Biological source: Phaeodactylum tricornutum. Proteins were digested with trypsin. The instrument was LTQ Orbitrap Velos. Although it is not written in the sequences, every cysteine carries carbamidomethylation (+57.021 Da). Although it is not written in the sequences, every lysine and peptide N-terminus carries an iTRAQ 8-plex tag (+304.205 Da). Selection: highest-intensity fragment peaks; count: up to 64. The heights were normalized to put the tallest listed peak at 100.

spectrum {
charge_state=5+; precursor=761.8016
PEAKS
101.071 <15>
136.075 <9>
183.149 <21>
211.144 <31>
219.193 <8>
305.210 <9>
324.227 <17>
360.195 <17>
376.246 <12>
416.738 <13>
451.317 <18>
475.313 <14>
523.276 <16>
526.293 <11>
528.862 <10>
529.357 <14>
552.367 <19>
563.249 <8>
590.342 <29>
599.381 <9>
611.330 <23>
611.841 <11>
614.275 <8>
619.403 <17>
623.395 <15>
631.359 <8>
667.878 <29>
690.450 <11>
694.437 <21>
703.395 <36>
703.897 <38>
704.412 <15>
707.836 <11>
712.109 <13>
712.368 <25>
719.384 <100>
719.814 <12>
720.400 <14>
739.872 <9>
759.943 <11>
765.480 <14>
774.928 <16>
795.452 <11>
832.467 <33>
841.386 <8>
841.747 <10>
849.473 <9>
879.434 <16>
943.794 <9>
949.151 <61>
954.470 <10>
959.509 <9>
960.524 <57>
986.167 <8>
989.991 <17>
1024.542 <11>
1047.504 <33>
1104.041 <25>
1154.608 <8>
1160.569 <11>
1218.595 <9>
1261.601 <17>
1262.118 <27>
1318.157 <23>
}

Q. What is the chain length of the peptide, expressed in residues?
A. 31 amino acid residues.

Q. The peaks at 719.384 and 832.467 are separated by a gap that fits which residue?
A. Gap of 113.083 observed, consistent with residue mass 113.084 for leucine or isoleucine (L/I).

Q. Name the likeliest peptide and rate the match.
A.
1. AVDELQPLLSDLLDALTRVPDTPNDFEPNHR	99%

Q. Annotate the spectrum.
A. 101.071 Q immonium, 183.149 internal-PL-28, 211.144 internal-PL, 305.210 tag ion, 324.227 internal-PLL, 376.246 b1, 475.313 b2, 523.276 y4, 563.249 y9(2+), 590.342 b3, 719.384 b4, 719.814 y12(2+), 832.467 b5, 949.151 y25(3+), 954.470 y16(2+), 960.524 b6, 989.991 y17(2+), 1047.504 y18(2+), 1104.041 y19(2+), 1160.569 y20(2+), 1261.601 y22(2+), 1318.157 y23(2+)

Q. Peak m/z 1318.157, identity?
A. m/z 1318.157 = y23(2+); the last 23 residues (LSDLLDALTRVPDTPNDFEPNHR), charge 2+.

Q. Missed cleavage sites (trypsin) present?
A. Cleavage was missed after R18, for a total of 1.

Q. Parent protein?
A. Vacuolar protein sorting-associated protein 28 homolog (PTTT1_LOCUS54895, A0A8J9U0P9), residues 129 to 159.

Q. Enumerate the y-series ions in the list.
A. y4, y9, y12, y16, y17, y18, y19, y20, y22, y23 and y25.